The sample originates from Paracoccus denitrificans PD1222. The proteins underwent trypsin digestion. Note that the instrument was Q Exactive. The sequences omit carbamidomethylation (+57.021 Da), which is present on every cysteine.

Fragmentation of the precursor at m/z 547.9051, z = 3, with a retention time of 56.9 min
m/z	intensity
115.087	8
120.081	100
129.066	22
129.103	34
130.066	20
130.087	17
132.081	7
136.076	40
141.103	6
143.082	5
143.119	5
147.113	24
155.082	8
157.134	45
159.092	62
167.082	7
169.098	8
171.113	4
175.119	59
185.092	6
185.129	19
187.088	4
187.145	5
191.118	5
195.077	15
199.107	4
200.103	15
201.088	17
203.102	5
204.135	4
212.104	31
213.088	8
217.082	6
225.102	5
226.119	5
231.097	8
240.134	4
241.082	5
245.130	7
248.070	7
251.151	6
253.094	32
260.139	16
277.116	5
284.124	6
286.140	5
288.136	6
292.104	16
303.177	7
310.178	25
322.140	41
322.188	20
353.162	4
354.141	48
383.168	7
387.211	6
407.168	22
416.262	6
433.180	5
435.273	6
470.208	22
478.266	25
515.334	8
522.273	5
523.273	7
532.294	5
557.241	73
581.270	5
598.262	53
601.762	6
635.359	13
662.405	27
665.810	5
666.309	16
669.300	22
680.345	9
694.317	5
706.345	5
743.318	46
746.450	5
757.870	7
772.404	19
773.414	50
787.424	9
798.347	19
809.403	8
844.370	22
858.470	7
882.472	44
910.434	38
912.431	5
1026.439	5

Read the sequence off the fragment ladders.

The neutral mass of the precursor (m/z 547.9051, 3+) is 1640.693 Da.

Start at 19.018 (water plus a proton) and follow the y series from the C-terminus:
y1 147.113: +128.095 = K
y2 310.178: +163.065 = Y
y3 470.208: +160.030 = C(+57.02)
y4 557.241: +87.033 = S
y5 743.318: +186.077 = W
y6 844.370: +101.052 = T
The gap from the last y ion to the whole peptide (MH+) is 797.33, which corresponds to a gap of unknown composition

b ions: N-terminus first, starting mass one proton (1.007):
b2 253.094: +252.087 = possibly D + H
b3 354.141: +101.047 = T
b5 598.262: +244.121 = possibly F + P, or L/I + M
b6 669.300: +71.038 = A
b7 798.347: +129.047 = E

Result: [gap 252.087]T[gap 244.121]AETWSCYK, incomplete where a mass is shown.

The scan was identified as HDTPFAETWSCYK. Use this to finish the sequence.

HD accounts for the 252.087 gap (calc. 252.086).
PF accounts for the 244.121 gap (calc. 244.121).
The peptide's calculated mass is 1640.693 Da.

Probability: 99%
Annotation:
  120.081 F immonium
  129.103 y1-H2O
  130.087 y1-NH3
  136.076 Y immonium
  147.113 y1
  159.092 W immonium
  225.102 a2
  253.094 b2
  310.178 y2
  354.141 b3
  433.180 b4-H2O
  470.208 y3
  557.241 y4
  598.262 b5
  669.300 b6
  743.318 y5
  798.347 b7
  844.370 y6
  1026.439 y8-H2O